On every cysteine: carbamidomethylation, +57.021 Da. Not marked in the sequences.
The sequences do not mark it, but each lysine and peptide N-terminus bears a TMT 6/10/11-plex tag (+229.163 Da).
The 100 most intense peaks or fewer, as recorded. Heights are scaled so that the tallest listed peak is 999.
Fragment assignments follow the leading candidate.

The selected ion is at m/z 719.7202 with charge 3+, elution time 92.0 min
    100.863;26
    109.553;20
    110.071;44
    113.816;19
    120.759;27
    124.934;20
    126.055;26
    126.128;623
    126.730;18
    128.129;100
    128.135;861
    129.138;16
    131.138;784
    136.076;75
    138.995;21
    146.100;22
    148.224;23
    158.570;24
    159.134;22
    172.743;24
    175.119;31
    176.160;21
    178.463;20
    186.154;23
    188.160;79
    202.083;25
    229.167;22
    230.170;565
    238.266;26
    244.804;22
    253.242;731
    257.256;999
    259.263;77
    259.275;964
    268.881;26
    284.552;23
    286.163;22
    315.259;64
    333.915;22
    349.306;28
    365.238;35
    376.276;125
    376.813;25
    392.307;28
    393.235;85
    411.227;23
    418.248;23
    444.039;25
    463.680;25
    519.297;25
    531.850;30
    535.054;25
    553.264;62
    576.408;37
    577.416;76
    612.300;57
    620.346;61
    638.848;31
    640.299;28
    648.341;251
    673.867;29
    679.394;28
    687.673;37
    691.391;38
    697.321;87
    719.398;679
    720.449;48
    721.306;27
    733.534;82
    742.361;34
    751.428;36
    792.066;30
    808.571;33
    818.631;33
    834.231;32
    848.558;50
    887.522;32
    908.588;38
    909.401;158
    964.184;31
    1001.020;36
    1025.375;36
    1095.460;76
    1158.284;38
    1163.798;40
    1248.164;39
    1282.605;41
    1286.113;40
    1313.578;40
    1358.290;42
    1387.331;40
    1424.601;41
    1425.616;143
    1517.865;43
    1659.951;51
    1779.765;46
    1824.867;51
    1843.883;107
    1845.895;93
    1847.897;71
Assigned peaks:
y1 376.276
y2 733.534
y3 848.558
y5^2 531.850
y10 1517.865
b1 393.235
b2 553.264
b3 640.299
b4 697.321
b6 909.401
b8 1095.460
b11 1424.601
a1 365.238
a3 612.300
immonium Y 136.076
intact tag 230.170
reporter 126.128
reporter 128.129
reporter 128.135
reporter 129.138
reporter 131.138
Peptide call: YCSGPDADTLDKK
Reliability: good
Next best: n/a
Mods: only the fixed ones; Molecular formula: C85[13C]12H156N19[15N]3O30S; Monoisotopic mass: 2156.1392 Da; Error: -0.2 ppm; Bonds covered: 9 of 12; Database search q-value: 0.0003; Protein: Dystonin (MGAL_10B005240, A0A8B6H9N8); Location: 3482-3494

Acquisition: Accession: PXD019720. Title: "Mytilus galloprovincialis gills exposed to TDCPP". The sample was obtained from Mytilus galloprovincialis. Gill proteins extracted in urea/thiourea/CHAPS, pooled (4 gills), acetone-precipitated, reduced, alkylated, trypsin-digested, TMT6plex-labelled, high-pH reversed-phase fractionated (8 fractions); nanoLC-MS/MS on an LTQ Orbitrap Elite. The sample: run type: fraction series; material: gills; mixed conditions: control, solvent control (acetone) and TDCPP 10 µg/L at 7 and 28 days; extract: high pH reversed-phase peptide fraction; fraction: fraction 4. The proteins underwent trypsin digestion. Instrument: LTQ Orbitrap Elite.